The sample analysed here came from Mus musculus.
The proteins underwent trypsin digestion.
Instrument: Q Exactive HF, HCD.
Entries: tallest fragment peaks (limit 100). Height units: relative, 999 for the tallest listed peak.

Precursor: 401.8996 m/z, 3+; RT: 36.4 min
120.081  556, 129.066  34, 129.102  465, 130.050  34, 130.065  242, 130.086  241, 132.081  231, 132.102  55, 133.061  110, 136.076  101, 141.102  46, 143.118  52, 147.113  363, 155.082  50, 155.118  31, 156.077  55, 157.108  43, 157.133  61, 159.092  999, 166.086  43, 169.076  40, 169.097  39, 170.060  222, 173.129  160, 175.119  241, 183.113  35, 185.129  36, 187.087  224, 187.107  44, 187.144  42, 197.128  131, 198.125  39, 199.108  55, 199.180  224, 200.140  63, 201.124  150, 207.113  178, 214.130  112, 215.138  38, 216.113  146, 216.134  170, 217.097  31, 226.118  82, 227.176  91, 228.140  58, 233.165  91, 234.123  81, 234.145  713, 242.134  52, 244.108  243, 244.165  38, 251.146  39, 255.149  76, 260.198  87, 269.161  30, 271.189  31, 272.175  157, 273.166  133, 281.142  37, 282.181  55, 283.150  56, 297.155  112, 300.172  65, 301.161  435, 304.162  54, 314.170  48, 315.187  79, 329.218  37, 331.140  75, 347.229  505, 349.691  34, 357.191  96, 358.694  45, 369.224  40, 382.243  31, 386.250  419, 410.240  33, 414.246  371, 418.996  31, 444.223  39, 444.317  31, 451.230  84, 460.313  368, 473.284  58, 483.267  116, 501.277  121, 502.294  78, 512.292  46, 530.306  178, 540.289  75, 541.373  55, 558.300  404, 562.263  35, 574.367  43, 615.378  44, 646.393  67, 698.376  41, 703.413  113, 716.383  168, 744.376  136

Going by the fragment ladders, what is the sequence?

With a charge of 3+, the precursor at m/z 401.8996 amounts to 1202.677 Da as a neutral molecule.

Reading the y ions from the C-terminus, with water plus a proton (19.018) as the start:
y1 147.113: +128.095 = K
y2 234.145: +87.032 = S
y3 347.229: +113.084 = L/I
y4 460.313: +113.084 = L/I
y5 646.393: +186.080 = W
y6 703.413: +57.020 = G
Remaining mass between the last y ion and MH+: 500.27 = an unresolved gap

b ladder, starting at 1.007 for a proton, read from the N-terminus:
b2 214.130: +213.123 = tentatively G + R, or N + V, order unknown
b3 301.161: +87.031 = S
b4 414.246: +113.085 = L/I
b5 501.277: +87.031 = S
b6 558.300: +57.023 = G
b7 744.376: +186.076 = W

Partial sequence: [213.123 Da]SLSGWLLSK. Each L may be isoleucine.

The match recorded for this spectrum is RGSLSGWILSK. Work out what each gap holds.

- RG: calculated 213.123, observed 213.123
Peptide mass: 1202.677 Da (calculated).

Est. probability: 0.99
Fragment assignments:
ion	m/z
y1-H2O+	129.102
y1-NH3+	130.086
y1+	147.113
imm(W)	159.092
internal SL-CO	173.129
internal SL-H2O	183.113
internal IL-CO	199.180
internal SL	201.124
b2+	214.130
internal GW-CO	216.113
y2-H2O+	216.134
internal IL	227.176
y2+	234.145
b5-H2O++	242.134
internal GW	244.108
b5++	251.146
internal WI-CO	272.175
a3+	273.166
b3-H2O+	283.150
internal WI	300.172
b3+	301.161
y5-NH3++	315.187
y3-H2O+	329.218
internal SGW	331.140
y3+	347.229
internal GWI	357.191
a4+	386.250
b4+	414.246
internal LSGW	444.223
y4+	460.313
a5+	473.284
b5-H2O+	483.267
b5+	501.277
a6+	530.306
b6-H2O+	540.289
b6+	558.300
y5+	646.393
y6+	703.413
a7+	716.383
b7+	744.376